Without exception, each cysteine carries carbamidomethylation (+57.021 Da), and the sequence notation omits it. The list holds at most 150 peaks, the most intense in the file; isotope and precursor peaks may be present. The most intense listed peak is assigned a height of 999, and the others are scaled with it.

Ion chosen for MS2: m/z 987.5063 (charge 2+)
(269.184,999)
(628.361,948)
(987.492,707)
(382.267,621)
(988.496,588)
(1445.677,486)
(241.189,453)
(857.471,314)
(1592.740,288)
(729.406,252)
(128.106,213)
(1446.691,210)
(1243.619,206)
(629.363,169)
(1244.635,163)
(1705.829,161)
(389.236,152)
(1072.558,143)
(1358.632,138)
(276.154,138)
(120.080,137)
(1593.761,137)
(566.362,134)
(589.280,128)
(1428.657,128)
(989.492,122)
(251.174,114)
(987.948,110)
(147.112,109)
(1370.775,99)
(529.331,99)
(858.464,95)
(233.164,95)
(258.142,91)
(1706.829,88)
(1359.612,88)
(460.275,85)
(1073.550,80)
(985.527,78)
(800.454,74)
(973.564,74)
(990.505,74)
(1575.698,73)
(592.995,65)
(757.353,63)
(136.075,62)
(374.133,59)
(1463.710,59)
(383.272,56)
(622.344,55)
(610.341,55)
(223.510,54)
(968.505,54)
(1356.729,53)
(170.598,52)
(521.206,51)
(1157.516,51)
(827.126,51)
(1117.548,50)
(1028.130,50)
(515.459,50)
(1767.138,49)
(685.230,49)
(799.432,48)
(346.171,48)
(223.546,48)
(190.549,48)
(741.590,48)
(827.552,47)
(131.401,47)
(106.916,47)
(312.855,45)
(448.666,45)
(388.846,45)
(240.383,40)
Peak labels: 147.112: y1; 276.154: y2; 389.236: y3; 460.275: y4; 628.361: y6; 729.406: y7; 800.454: y8; 857.471: y9; 985.527: y10; 1072.558: y11; 1243.619: y13; 1358.632: y14; 1445.677: y15; 1592.740: y16; 1705.829: y17; 269.184: b2; 382.267: b3; 529.331: b4; 1117.548: b10; 258.142: y2-H2O; 968.505: y10-NH3; 1428.657: y15-NH3; 251.174: b2-H2O; 128.106: a1; 241.189: a2; 120.080: immonium F; 383.272: b3 M+1; 629.363: y6 M+1; 1446.691: y15 M+1; 1706.829: y17 M+1
Rank 1: (ac)-LLLFSDGNSQGATPAAIEK
Match probability: 0.90
Formula: C87H140N22O30
Monoisotopic mass: 1973.0106 Da
Share of listed intensity explained: 62%
Measured neutral mass: 1972.998 Da

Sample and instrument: Material from Homo sapiens was analysed. The peptides result from digestion with trypsin. The fragmentation method was HCD.